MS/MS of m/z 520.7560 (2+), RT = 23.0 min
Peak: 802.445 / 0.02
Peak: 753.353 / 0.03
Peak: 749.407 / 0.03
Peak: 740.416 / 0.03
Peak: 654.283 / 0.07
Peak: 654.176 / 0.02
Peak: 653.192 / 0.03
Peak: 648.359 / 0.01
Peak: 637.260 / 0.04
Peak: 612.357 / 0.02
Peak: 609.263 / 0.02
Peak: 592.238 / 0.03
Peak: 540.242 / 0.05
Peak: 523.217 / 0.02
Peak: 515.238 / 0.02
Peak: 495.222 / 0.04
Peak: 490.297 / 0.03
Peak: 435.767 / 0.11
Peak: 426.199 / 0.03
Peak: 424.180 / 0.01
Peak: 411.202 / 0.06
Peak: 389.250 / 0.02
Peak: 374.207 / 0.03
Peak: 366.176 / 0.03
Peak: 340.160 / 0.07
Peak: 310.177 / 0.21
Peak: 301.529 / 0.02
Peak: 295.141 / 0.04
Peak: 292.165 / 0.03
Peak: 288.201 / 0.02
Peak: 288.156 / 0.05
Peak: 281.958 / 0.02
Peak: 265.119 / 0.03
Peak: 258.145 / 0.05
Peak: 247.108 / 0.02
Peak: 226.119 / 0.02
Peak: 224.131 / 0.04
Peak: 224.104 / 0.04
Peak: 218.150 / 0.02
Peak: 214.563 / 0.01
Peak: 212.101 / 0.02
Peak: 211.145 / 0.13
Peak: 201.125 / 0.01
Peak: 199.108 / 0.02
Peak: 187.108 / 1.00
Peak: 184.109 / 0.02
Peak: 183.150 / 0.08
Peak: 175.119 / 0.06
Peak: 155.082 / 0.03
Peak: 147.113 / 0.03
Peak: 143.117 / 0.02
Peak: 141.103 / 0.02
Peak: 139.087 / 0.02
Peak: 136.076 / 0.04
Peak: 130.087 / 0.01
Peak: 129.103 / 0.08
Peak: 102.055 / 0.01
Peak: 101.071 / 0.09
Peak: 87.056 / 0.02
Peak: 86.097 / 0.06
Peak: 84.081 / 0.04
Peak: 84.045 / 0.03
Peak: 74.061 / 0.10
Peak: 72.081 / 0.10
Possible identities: {"[Carbamidomethyl]-GPQAENVTPA": "75%"}
Observed mass: 1039.497 Da
Assigned peaks: 72.081 -> Imm-V; 74.061 -> Imm-T; 84.045 -> Imm-E-H2O; 87.056 -> a_1; 101.071 -> Imm-Q; 102.055 -> Imm-E; 184.109 -> a_2; 187.108 -> y_2; 199.108 -> int TP; 201.125 -> int VT; 212.101 -> b_2; 226.119 -> int PQ; 288.156 -> y_3; 340.160 -> b_3; 411.202 -> b_4; 426.199 -> int PQAE; 523.217 -> b_5-NH3; 540.242 -> b_5; 637.260 -> b_6-NH3; 654.283 -> b_6; 753.353 -> b_7

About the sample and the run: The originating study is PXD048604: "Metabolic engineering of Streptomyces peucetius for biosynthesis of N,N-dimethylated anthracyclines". The sample analysed here came from Streptomyces peucetius subsp. caesius. The peptides come from proteins digested with trypsin. The measurements used Q Exactive HF as the mass spectrometer and HCD for fragmentation.